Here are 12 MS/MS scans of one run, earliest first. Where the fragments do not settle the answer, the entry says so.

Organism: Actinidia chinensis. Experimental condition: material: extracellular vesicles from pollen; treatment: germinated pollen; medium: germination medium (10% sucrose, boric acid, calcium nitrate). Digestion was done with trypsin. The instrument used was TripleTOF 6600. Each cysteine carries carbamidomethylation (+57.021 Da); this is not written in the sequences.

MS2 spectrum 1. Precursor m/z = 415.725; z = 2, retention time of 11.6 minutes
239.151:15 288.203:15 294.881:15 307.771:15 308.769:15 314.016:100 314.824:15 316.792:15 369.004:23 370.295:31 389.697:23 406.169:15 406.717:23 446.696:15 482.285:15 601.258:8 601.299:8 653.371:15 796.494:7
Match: not identified

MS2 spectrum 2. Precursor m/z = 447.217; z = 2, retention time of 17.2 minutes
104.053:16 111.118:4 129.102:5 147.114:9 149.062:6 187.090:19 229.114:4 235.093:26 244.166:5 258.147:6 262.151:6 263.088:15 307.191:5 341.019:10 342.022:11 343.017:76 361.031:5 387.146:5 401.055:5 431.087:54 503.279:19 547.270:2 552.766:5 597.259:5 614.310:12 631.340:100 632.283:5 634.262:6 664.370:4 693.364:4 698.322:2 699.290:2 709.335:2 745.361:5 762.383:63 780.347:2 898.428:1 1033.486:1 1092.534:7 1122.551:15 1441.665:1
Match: MMQDIQK
Estimated probability: 80%
Peak labels: 631.340 -> y(5); 762.383 -> y(6); 235.093 -> a(2); 503.279 -> y(4); 104.053 -> M immonium; 263.088 -> b(2); 614.310 -> y(5)-NH3; 147.114 -> y(1); 258.147 -> y(2)-NH3; 745.361 -> y(6)-NH3; 129.102 -> y(1)-H2O

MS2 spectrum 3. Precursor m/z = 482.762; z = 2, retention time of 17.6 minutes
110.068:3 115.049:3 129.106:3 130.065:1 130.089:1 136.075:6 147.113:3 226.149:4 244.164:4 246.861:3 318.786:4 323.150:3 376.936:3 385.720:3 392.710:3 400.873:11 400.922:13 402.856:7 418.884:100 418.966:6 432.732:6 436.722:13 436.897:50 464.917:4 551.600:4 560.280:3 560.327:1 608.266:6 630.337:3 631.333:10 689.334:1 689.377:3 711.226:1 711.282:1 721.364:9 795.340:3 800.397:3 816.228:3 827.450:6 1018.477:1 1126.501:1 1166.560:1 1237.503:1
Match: HGQAVDIPK
Estimated probability: 70%
Peak labels: 721.364 -> b(7); 827.450 -> y(8); 244.164 -> y(2); 147.113 -> y(1); 323.150 -> b(3); 385.720 -> y(7)++; 800.397 -> b(8)-H2O; 130.089 -> y(1)-NH3

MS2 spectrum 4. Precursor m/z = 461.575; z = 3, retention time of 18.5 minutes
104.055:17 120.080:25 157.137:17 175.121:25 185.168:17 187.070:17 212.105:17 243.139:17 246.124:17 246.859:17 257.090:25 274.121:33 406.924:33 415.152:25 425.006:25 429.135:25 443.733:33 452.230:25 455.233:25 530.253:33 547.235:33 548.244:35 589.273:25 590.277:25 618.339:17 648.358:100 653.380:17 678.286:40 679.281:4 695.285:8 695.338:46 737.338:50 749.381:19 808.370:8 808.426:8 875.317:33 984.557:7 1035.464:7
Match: not identified

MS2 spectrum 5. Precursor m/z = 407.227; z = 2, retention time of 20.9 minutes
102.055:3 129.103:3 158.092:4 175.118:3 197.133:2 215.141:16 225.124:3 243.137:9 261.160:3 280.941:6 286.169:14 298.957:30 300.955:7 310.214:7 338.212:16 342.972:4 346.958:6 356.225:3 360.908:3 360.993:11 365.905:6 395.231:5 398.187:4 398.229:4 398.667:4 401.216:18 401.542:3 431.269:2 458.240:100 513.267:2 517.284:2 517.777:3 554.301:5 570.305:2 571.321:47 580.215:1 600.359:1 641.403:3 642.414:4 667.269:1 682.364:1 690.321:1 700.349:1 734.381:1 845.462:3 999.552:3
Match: ELIGPER
Estimated probability: 50%
Peak labels: 458.240 -> y(4); 571.321 -> y(5); 401.216 -> y(3); 338.212 -> b(3)-H2O; 215.141 -> a(2); 286.169 -> y(5)++; 243.137 -> b(2); 395.231 -> b(4)-H2O; 554.301 -> y(5)-NH3; 158.092 -> y(1)-NH3; 398.229 -> prec-H2O++; 225.124 -> b(2)-H2O; 102.055 -> a(1); 175.118 -> y(1); 356.225 -> b(3)

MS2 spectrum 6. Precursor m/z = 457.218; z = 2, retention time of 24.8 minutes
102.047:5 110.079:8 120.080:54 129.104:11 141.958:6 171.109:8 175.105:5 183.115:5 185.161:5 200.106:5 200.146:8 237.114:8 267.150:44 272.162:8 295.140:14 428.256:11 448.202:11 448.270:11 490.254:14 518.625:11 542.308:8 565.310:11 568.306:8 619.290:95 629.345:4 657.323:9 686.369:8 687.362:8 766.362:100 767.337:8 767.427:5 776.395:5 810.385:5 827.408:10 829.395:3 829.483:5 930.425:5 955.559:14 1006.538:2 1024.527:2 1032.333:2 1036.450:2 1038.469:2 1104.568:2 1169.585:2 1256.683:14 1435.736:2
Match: FFEDVEK
Estimated probability: 50%
Peak labels: 766.362 -> y(6); 619.290 -> y(5); 120.080 -> F immonium; 267.150 -> a(2); 295.140 -> b(2); 490.254 -> y(4); 129.104 -> y(1)-H2O; 237.114 -> y(4)-NH3++; 767.337 -> b(6)

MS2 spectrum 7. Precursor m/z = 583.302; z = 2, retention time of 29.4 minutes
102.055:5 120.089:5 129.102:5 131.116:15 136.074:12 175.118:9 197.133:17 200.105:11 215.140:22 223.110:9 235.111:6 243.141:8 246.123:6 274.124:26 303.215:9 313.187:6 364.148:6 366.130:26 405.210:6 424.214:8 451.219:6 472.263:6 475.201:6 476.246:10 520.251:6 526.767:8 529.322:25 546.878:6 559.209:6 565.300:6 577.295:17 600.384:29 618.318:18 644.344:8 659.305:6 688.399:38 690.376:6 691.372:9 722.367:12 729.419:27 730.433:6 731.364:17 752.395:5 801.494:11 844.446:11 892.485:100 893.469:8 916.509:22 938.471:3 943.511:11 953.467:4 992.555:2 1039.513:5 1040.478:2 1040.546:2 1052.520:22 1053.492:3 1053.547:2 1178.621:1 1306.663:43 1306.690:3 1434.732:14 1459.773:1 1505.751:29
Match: LCYEAQILR
Estimated probability: 70%
Peak labels: 892.485 -> y(7); 600.384 -> y(5); 729.419 -> y(6); 274.124 -> b(2); 1052.520 -> y(8); 136.074 -> Y immonium; 175.118 -> y(1); 526.767 -> y(8)++; 246.123 -> a(2); 313.187 -> internal AQI; 364.148 -> internal YEA; 102.055 -> E immonium
Probable co-eluting peptide: ELAQAYEVLSDPEKR, charge 3, m/z 583.30; its peaks: 303.215 -> y(2); 731.364 -> y(6); 1306.663 -> y(11); 1434.732 -> y(12); 1505.751 -> y(13)

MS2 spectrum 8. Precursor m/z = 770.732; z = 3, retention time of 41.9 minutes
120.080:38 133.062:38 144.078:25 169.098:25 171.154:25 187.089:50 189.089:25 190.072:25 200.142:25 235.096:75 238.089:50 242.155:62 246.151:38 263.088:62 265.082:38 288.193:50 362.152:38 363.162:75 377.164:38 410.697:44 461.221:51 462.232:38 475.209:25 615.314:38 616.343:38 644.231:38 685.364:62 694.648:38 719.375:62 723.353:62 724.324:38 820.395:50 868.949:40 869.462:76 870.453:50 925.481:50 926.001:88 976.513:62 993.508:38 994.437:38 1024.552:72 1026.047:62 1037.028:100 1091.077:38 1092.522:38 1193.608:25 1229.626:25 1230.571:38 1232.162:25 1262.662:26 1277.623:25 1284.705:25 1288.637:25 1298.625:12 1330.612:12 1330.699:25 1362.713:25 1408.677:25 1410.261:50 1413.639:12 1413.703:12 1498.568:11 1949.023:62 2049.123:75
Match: no peptide assigned

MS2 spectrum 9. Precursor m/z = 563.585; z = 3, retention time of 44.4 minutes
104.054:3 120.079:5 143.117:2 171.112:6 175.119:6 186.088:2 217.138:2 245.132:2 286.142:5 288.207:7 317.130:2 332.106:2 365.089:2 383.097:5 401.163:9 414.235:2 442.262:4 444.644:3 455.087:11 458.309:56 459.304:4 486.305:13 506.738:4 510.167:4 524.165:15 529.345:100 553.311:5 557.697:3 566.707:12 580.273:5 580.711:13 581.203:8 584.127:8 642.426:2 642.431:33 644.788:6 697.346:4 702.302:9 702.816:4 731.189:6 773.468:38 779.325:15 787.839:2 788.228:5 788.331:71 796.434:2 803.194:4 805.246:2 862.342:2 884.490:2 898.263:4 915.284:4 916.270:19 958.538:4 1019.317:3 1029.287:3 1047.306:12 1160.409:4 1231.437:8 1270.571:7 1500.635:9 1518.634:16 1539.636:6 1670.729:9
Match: none found

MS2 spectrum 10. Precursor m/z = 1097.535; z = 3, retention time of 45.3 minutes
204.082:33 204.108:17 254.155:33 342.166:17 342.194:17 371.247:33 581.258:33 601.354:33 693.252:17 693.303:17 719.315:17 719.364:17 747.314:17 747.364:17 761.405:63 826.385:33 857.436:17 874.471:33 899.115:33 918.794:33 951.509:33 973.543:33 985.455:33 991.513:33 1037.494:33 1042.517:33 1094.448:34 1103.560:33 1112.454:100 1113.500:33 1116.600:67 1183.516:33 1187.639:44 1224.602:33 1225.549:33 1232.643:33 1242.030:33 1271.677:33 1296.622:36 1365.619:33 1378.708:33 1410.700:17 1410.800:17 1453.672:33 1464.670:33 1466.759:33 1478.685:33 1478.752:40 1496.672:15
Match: HIGTQSGGMDQAISVMAQSGFAELIDFNPIR
Estimated probability: 90%
Modified residues: none; From protein: Galactokinase (CEY00_Acc27108, A0A2R6PJR8); Protein positions: 204-234
Peak labels: 1116.600 -> y(9); 761.405 -> y(6); 1187.639 -> y(10); 1478.752 -> y(13); 1296.622 -> b(13); 1094.448 -> b(11)-H2O; 874.471 -> y(7); 1183.516 -> b(12); 1365.619 -> b(14)-H2O; 1453.672 -> b(28)++; 1464.670 -> b(15)-H2O; 857.436 -> y(7)-NH3

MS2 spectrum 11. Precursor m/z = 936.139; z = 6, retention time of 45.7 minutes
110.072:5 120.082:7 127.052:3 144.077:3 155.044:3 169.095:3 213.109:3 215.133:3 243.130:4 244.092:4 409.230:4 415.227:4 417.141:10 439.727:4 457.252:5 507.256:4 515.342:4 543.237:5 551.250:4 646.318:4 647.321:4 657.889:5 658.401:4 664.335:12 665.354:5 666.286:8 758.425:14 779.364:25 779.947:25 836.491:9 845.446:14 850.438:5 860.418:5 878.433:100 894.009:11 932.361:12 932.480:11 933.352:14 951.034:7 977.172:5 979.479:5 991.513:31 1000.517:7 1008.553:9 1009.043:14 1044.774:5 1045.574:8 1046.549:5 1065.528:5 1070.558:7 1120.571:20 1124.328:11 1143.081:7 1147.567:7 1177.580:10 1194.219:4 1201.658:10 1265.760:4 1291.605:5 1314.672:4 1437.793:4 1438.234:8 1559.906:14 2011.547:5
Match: unidentified

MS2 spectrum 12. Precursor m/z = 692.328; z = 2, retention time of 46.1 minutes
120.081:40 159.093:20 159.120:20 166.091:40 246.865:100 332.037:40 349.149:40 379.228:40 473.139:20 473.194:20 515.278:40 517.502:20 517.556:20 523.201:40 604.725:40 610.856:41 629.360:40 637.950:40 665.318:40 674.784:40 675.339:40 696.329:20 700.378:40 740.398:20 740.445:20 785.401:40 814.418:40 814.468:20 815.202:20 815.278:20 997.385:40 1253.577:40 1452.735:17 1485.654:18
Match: no confident match